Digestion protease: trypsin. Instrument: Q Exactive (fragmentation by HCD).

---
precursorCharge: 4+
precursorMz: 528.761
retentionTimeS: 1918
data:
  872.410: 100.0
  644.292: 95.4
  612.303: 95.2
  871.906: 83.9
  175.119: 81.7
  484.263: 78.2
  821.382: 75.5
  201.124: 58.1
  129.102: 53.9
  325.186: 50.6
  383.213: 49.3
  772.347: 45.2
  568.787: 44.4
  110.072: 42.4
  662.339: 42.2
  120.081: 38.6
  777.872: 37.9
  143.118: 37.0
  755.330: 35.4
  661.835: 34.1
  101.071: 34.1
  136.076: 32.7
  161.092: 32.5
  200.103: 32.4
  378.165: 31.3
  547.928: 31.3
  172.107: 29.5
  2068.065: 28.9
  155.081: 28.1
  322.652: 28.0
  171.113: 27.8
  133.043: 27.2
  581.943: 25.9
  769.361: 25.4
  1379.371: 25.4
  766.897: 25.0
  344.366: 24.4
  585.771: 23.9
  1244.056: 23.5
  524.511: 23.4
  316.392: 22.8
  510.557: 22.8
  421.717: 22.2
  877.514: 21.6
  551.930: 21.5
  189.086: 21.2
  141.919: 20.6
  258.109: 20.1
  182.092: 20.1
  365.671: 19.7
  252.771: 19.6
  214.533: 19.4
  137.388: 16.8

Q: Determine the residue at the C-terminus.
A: R, arginine.

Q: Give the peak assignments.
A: 175.119 is y1 +R | 383.213 is y3 +AH | 484.263 is y4 +T | 644.292 is y5 +C[Carbamidomethyl] | 322.652 is y5²⁺ | 772.347 is y6 +Q | 585.771 is y10²⁺ | 777.872 is y13²⁺ +VER | 821.382 is y14²⁺ +S | 547.928 is y14³⁺ | 871.906 is y15²⁺ +T | 200.103 is b2 +QA | 755.330 is y6-NH3 | 378.165 is y6-NH3²⁺ | 182.092 is b2-H2O | 769.361 is b8-NH3 | 568.787 is b11-H2O²⁺ | 612.303 is b12-H2O²⁺ | 661.835 is b13-H2O²⁺ | 662.339 is b13-NH3²⁺ | 101.071 is a1 | 172.107 is a2 | 524.511 is parent-NH3⁴⁺ | 143.118 is int AV-CO | 161.092 is int TS-CO | 171.113 is int AV | 189.086 is int TS | 201.124 is int VT | 110.072 is Imm-H | 133.043 is Imm-C(cam) | 872.410 is y15²⁺ iso1

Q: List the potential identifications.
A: QAAVTSVERPDSVQC[Carbamidomethyl]TAHR (prob. 0.99)